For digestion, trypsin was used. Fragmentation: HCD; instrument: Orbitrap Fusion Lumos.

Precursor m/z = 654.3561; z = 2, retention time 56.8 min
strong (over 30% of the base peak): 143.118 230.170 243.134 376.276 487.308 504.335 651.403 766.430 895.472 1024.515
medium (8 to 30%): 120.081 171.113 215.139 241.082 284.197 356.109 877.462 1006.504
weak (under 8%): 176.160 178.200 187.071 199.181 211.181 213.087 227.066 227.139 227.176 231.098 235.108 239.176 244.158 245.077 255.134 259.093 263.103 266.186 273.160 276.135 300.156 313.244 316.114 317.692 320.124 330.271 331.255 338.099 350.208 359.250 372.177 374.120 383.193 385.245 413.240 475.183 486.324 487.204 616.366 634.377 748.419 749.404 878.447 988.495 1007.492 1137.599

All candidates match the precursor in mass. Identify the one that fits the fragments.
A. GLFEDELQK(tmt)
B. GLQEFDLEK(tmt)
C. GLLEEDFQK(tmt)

Result: C, GLLEEDFQK(tmt).

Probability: 0.99
Fragment assignments: y(3) 651.403, y(1) 376.276, y(4) 766.430, y(2) 504.335, y(5) 895.472, y(6) 1024.515, whole tag 230.170, a(2) 143.118, y(2)-NH3 487.308, int(LE) 243.134, b(2) 171.113, int(LE-CO) 215.139, b(3) 284.197, y(5)-H2O 877.462, y(6)-H2O 1006.504, F immonium 120.081, int(EE-H2O) 241.082, int(EED-H2O) 356.109, y(2)-H2O 486.324, y(7) 1137.599, int(DF-CO) 235.108, int(EE) 259.093, y(4)-NH3 749.404, int(EED) 374.120, y(3)-NH3 634.377, int(ED) 245.077, int(LEE) 372.177, int(EE-CO) 231.098, int(LEED) 487.204, y(5)-NH3 878.447, a(4) 385.245, b(4) 413.240, int(LL-CO) 199.181, y(4)-H2O 748.419, b(3)-H2O 266.186, y(6)-NH3 1007.492, int(FQ) 276.135, int(DF) 263.103, int(LL) 227.176, int(ED-H2O) 227.066, y(1)-NH3 359.250